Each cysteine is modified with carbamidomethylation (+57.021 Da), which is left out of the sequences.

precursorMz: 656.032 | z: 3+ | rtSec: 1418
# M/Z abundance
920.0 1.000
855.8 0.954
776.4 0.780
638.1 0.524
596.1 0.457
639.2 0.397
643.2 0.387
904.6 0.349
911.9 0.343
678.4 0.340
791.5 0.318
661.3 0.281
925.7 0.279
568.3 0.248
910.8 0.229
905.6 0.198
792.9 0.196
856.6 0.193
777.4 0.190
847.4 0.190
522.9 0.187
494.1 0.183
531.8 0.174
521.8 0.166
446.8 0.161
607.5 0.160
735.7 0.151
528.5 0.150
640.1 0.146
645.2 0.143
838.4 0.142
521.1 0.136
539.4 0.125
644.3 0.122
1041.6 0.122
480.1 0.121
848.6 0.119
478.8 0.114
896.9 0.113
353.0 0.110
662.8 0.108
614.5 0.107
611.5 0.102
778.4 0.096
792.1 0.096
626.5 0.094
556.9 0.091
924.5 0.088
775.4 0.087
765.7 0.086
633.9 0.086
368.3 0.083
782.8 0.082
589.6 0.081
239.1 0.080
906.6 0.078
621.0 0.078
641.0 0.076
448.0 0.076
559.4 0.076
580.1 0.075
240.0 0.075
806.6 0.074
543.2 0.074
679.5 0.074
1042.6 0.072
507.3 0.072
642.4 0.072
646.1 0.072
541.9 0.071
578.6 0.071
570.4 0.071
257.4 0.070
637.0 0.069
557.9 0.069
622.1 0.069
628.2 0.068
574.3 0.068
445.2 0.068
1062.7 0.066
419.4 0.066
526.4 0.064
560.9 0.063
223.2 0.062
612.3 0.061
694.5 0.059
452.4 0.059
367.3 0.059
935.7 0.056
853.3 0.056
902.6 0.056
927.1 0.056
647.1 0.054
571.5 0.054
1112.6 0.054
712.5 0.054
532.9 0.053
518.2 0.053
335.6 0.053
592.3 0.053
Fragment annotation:
- y17++, 920.0
- y16++, 855.8
- y7, 776.4
- b11++, 596.1
- y12++, 643.2
- y8, 904.6
- y13++, 678.4
- y15++, 791.5
- y6, 661.3
- b9, 925.7
- y8 isotope, 905.6
- y7 isotope, 777.4
- b10-H2O++, 522.9
- b10++, 531.8
- y9, 1041.6
- b17++, 896.9
- b5, 611.5
- y10++, 556.9
- b3-NH3, 368.3
- y9 isotope, 1042.6
- y5, 574.3
- b10, 1062.7
- b3-H2O, 367.3
- y10, 1112.6
Proposed peptide: KQQLLATAAHKDSQSIAR
Assignment confidence: 99%
Backbone bonds with an ion: 12 of 17; Observed mass: 1965.074 Da; Stretches of unproven order: T7-A8, Q14-A17

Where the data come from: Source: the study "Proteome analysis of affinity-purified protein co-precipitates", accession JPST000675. In terms of species, the sample is from Homo sapiens. Sample conditions: strain: HEK293T; material: nucleosome/chromatin fraction; extract: affinity purification. Digestion enzyme: trypsin. Expect fragment mass errors of up to 0.5 m/z.